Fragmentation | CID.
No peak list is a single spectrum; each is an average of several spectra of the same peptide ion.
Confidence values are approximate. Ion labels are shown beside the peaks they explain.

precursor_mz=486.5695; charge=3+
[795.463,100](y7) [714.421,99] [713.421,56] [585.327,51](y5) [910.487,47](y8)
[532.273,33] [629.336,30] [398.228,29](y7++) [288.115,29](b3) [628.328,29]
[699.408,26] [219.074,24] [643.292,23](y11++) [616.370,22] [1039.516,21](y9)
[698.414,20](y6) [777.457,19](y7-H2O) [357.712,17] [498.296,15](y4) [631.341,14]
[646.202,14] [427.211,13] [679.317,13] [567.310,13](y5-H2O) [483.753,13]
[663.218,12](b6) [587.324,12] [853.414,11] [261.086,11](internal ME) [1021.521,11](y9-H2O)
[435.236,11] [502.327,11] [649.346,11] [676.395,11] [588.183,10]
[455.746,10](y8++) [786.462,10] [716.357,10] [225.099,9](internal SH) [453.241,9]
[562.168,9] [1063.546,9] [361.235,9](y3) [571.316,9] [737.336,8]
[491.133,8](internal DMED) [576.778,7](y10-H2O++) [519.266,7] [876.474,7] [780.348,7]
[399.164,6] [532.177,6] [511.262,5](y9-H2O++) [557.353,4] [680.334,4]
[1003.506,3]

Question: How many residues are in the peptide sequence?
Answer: 13 residues long.

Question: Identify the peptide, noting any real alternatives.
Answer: TADMEDPISHTLK, probability 99%

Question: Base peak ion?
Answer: m/z 795.463 represents y7, namely the last 7 residues (PISHTLK), charge 1+.

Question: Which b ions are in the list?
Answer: b3 and b6.

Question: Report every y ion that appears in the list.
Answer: y3, y4, y5, y6, y7, y8, y9 and y11.